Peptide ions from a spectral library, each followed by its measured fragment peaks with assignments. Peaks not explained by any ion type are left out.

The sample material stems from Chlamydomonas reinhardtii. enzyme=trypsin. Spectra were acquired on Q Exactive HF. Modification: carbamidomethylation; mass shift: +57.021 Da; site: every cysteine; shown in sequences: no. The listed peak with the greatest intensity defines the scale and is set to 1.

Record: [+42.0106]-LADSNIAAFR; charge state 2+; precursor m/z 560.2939
120.081 [0.01] (immonium F)
128.107 [0.11] (a1)
158.093 [0.01] (y1-NH3)
175.120 [0.06] (y1)
199.144 [0.06] (a2)
209.129 [0.02] (b2-H2O)
227.140 [0.04] (b2)
305.161 [0.03] (y2-NH3)
317.109 [0.01] (int DSN)
322.189 [0.02] (y2)
342.167 [0.05] (b3)
393.225 [0.04] (y3)
411.190 [0.01] (b4-H2O)
447.238 [0.03] (y4-NH3)
464.262 [0.21] (y4)
525.227 [0.02] (b5-H2O)
577.347 [0.15] (y5)
656.333 [0.02] (b6)
691.392 [0.18] (y6)
761.396 [0.03] (y7-NH3)
778.421 [0.55] (y7)
875.434 [0.06] (y8-H2O)
893.447 [1.00] (y8)
946.469 [0.05] (y9-H2O)
964.484 [0.51] (y9)
Confidence: 90%